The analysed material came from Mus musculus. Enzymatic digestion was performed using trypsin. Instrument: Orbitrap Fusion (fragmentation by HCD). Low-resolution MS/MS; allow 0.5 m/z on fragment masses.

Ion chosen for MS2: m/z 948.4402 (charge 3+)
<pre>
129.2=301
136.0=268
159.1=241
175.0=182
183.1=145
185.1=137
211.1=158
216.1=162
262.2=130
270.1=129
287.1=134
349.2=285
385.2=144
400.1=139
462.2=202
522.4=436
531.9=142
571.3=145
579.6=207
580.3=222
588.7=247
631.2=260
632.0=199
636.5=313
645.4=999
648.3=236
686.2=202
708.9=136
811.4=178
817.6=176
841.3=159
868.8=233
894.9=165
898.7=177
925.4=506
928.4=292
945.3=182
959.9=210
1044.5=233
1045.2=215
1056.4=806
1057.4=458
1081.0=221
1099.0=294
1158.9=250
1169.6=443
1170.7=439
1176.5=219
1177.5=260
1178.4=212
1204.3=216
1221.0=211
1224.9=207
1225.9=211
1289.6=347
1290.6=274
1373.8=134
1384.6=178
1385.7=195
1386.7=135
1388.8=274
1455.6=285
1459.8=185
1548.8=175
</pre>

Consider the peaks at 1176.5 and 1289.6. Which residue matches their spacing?
Observed difference: 113.1. Matching residue: leucine or isoleucine (L/I). Residue mass: 113.1.

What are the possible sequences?
TSQHFNEMSNLVASQIMNYADISSR (confident)

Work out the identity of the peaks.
[(136.0, "immonium Y"), (159.1, "b3++"), (175.0, "y1"), (262.2, "y2"), (349.2, "y3"), (462.2, "y4"), (531.9, "b9++"), (588.7, "b10++"), (636.5, "b11-H2O++"), (645.4, "b11++"), (648.3, "y6"), (811.4, "y7"), (894.9, "b16++"), (925.4, "y8"), (959.9, "b17++"), (1056.4, "y9"), (1057.4, "y9 13C"), (1169.6, "y10"), (1176.5, "b10"), (1289.6, "b11"), (1290.6, "b11 13C"), (1384.6, "y12"), (1388.8, "b12"), (1455.6, "y13")]